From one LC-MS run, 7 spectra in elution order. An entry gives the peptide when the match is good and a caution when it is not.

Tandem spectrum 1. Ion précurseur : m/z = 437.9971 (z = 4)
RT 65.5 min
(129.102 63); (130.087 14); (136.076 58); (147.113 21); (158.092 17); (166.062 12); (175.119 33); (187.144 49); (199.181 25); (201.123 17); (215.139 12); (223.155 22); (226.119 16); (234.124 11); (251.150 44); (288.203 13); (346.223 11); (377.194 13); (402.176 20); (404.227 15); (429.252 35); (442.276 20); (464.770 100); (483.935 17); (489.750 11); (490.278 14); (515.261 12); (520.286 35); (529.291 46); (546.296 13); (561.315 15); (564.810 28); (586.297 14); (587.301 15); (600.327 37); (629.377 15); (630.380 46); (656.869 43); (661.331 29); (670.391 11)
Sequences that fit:
1) NALHLAAEAGRENILR as its M+1 isotope | 0.98
From protein: Myotrophin (NEMVEDRAFT_v1g236771, A7RZ60)
Matched peaks: y8^2 = 464.770 | y9^2 = 529.291 | y12^2 = 656.869 | y11^2 = 600.327 | y9-H2O^2 = 520.286 | y7^2 = 429.252 | y1 = 175.119 | y10^2 = 564.810 | y13^3 = 483.935 | a2 = 158.092 | y2 = 288.203

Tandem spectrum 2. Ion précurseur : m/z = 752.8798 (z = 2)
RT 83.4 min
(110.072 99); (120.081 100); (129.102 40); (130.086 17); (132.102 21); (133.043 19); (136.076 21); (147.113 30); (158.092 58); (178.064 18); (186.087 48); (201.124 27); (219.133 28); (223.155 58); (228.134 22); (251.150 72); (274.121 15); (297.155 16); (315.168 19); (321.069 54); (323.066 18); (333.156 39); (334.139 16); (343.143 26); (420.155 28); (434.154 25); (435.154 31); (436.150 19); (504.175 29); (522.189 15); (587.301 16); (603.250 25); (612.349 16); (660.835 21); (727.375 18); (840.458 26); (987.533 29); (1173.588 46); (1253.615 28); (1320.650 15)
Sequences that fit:
1) HLDGIDFENLTTK as its M+2 isotope | 0.45
Matched peaks: immonium F = 120.081 | immonium H = 110.072 | b2 = 251.150 | a2 = 223.155 | y1-H2O = 129.102 | y1 = 147.113 | y1-NH3 = 130.086

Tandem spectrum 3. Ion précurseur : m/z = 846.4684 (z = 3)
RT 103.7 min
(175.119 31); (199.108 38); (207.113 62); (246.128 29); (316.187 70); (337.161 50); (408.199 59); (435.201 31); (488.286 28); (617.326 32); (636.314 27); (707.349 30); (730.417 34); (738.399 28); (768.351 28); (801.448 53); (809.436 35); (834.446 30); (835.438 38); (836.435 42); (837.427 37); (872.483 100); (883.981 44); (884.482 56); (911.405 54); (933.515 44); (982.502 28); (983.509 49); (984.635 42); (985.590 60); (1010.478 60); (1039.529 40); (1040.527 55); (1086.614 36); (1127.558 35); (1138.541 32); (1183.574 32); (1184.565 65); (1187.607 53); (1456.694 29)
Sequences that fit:
1) KHEIMVAPDKEYLLVVIQNPTV as its M+1 isotope | 0.90
From protein: Dynein light chain roadblock (NEMVEDRAFT_v1g237378, A7SMZ7)
Matched peaks: y3 = 316.187 | b15^2 M+1 = 884.482 | b15^2 = 883.981 | b16^2 = 933.515 | b7 = 809.436 | b14^2 = 834.446 | b6 = 738.399

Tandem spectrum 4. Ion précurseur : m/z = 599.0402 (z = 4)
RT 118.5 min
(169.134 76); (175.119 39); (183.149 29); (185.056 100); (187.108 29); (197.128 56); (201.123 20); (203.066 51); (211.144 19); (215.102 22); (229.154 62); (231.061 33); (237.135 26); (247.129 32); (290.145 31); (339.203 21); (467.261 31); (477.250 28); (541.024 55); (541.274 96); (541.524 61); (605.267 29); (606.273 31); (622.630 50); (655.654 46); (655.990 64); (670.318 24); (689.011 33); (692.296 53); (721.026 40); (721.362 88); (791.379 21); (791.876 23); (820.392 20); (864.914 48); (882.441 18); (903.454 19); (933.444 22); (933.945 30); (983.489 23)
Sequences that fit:
1) FQ(deam)EIAGLPVTGEMDPDTIAQMK as its M+1 isotope | 0.40
Matched peaks: y16-NH3^2 = 864.914 | y4 = 477.250 | y8 = 903.454

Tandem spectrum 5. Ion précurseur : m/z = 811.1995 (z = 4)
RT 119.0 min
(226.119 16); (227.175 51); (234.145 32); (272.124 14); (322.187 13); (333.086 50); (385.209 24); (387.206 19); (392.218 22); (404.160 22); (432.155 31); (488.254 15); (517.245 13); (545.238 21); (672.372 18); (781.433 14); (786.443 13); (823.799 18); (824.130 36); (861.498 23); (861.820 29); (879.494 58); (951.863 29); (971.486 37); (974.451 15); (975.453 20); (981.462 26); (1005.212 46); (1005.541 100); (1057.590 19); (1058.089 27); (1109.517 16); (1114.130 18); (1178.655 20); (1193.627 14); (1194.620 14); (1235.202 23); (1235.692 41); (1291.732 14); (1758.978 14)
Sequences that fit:
1) LLC(cam)GDVILEINNKPVAGYTRPDVLELISK as its M+2 isotope | 0.90
From protein: Uncharacterized protein (NEMVEDRAFT_v1g20232, A7S157)
Matched peaks: y27^3 M+1 = 1005.541 | y16^2 = 879.494 | b2 = 227.175 | internal C(cam)GD = 333.086 | y27^3 = 1005.212 | y22^3 M+1 = 824.130 | y2 = 234.145 | internal C(cam)GDV = 432.155 | y26^3 = 951.863 | y19^2 M+1 = 1058.089 | internal GDVI = 385.209 | y22^2 = 1235.202 | y23^3 = 861.498 | y21^2 = 1178.655 | b3 = 387.206 | y19^2 = 1057.590 | y22^3 = 823.799 | y20^2 = 1114.130 | internal PVAGY = 488.254 | y14^2 = 781.433 | internal GDV = 272.124 | y23^2 = 1291.732

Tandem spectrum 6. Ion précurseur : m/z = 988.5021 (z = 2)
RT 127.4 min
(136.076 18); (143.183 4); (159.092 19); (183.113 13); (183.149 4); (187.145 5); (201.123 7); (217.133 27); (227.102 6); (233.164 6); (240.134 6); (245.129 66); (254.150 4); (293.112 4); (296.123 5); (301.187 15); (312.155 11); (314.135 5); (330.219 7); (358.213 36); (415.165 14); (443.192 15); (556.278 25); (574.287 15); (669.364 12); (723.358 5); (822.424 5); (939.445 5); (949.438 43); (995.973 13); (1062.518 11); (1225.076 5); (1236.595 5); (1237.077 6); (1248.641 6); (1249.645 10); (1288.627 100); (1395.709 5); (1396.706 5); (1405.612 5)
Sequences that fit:
1) LSEPFIPEIPGMESFPGK as its M+1 isotope | 0.90
From protein: Flavin-containing monooxygenase (NEMVEDRAFT_v1g185021, A7S2Z9)
Matched peaks: y12 = 1288.627 | internal PF = 245.129 | y9 = 949.438 | internal PFI = 358.213 | internal PF-CO = 217.133 | b5-H2O = 556.278 | y3 = 301.187 | b5 = 574.287 | internal PGME = 415.165 | b2-H2O = 183.113 | b6-H2O = 669.364 | b3-H2O = 312.155 | y10 = 1062.518 | b2 = 201.123 | internal EP = 227.102 | internal SEP-H2O = 296.123 | internal SEP = 314.135

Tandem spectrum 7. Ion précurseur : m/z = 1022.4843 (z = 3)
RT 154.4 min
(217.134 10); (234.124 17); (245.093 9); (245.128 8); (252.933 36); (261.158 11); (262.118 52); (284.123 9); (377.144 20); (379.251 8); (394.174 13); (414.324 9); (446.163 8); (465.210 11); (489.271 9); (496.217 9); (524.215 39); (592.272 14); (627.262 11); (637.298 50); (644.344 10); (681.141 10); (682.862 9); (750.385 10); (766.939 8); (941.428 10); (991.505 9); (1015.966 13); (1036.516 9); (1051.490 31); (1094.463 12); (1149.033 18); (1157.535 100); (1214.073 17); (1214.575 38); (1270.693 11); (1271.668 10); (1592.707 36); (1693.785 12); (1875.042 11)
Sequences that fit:
1) NFDFLIPDAPELVHTFLEQEQDASC(cam)K as its M+2 isotope | 0.90
From protein: Coatomer subunit beta (NEMVEDRAFT_v1g124098, A7SMS0)
Matched peaks: y20^2 = 1157.535 | b2 = 262.118 | b5 = 637.298 | b4 = 524.215 | y21^2 M+1 = 1214.575 | y13 = 1592.707 | y18^2 = 1051.490 | b3 = 377.144 | y20-NH3^2 = 1149.033 | y21^2 = 1214.073 | a2 = 234.124 | y17^2 = 1015.966 | y3 = 394.174 | internal FL = 261.158 | y4 = 465.210 | b6 = 750.385 | a4 = 496.217 | internal PDA = 284.123 | b2-NH3 = 245.093 | internal DFLI = 489.271

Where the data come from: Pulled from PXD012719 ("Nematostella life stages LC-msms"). The sample originates from Nematostella vectensis. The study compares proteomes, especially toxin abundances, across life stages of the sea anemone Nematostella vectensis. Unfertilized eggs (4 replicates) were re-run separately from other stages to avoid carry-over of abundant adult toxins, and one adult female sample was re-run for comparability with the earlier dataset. Peptides were produced with trypsin as the protease. Instrument: Q Exactive, HCD.